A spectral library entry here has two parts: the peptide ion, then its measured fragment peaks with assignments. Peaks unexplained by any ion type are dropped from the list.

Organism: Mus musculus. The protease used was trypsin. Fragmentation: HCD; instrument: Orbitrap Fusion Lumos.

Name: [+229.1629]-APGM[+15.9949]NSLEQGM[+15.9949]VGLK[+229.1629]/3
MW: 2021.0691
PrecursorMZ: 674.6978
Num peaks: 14
230.170 70 cleaved tag
301.207 24 b1
376.276 97 y1
455.282 21 b3
489.360 21 y2
546.382 100 y3
602.318 19 b4
645.450 33 y4
739.394 13 b6-CH4SO
785.383 11 b6-H2O
785.509 27 y6-CH4SO
803.392 23 b6
916.476 12 b7
1045.519 16 b8
Reliability: 99%

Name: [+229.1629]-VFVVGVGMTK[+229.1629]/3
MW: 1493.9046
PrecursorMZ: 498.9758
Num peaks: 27
120.081 2 imm. F
157.097 5 internal-VG
214.119 3 internal-GVG
230.170 32 cleaved tag
247.144 3 internal-FV
301.244 8 a1
324.191 5 y4-H2O 2+
329.239 24 b1
376.276 42 y1
448.312 6 a2
459.313 3 y2-H2O
476.307 62 b2
477.323 73 y2
547.380 15 a3
575.375 98 b3
590.352 3 y3-H2O
608.364 17 y3
646.448 5 a4
647.374 10 y4-H2O
665.385 54 y4
674.444 34 b4
731.465 100 b5
802.538 5 a6
803.464 2 y6-H2O
821.474 6 y6
830.533 9 b6
887.554 18 b7
Reliability: 99%

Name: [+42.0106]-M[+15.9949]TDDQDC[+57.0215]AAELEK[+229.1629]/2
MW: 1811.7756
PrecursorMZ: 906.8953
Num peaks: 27
190.053 65 b1
217.082 16 internal-TD
230.170 38 cleaved tag
244.093 14 internal-DQ
291.101 6 b2
314.098 7 internal-TDD-H2O
332.109 21 internal-TDD
359.120 13 internal-DDQ
376.276 100 y1
388.118 11 b3-H2O
460.168 9 internal-TDDQ
487.308 8 y2-H2O
503.145 15 b4-H2O
505.319 75 y2
618.403 83 y3
631.203 6 b5-H2O
729.434 20 y4-H2O
746.230 12 b6-H2O
747.445 83 y4
764.240 6 b6
818.481 99 y5
889.518 51 y6
1049.549 53 y7
1164.576 39 y8
1275.607 10 y9-NH3
1292.632 9 y9
1407.660 11 y10
Reliability: 99%